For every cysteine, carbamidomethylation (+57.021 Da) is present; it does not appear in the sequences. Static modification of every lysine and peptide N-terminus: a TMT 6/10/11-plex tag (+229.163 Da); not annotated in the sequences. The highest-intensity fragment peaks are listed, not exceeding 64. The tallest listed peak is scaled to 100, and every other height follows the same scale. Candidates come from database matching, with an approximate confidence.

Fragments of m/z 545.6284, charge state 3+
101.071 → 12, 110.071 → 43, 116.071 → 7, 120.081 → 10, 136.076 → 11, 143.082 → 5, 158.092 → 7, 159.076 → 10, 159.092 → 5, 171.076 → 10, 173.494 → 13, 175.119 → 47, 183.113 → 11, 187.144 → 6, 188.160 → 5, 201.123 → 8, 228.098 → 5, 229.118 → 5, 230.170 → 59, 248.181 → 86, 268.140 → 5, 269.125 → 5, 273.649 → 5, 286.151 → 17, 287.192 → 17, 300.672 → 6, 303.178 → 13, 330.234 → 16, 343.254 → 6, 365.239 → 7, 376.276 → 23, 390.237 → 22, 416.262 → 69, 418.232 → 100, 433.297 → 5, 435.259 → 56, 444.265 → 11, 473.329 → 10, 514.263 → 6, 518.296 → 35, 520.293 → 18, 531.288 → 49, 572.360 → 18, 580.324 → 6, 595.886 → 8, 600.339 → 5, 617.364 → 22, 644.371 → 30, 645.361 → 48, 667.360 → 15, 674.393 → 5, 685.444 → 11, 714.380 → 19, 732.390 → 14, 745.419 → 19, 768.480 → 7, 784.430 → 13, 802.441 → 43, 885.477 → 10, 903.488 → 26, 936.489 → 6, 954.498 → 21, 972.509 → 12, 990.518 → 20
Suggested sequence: GMQVSTGTLDIQR (secure, 99%)
Modified residues: only the fixed ones
Molecular formula: C65[13C]4H120N19[15N]O23S
Calculated monoisotopic mass: 1633.8660 Da
Matched intensity: 60%
Bond coverage: 11 of 12
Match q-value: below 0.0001
Order taken from the database: Q3-V4
Interpreted peaks:
- 101.07: imm Q
- 158.09: y1-NH3
- 159.08: internal TG
- 175.12: y1
- 201.12: internal LD-CO
- 229.12: internal LD
- 230.17: intact tag
- 286.15: y2-NH3
- 287.19: b1
- 303.18: y2
- 390.24: a2
- 416.26: y3
- 418.23: b2
- 514.26: y4-NH3
- 518.30: a3
- 531.29: y4
- 617.36: a4
- 644.37: y5
- 645.36: b4
- 714.38: b5-H2O
- 732.39: b5
- 745.42: y6
- 784.43: y7-H2O
- 802.44: y7
- 885.48: y8-H2O
- 903.49: y8
- 972.51: y9-H2O
- 990.52: y9

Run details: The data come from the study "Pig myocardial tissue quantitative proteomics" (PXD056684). organism=Sus scrofa domesticus. Sample conditions: strain: Large White; material: myocardial tissue. Protein cleavage by trypsin. MS/MS on Orbitrap Fusion, fragmentation by HCD.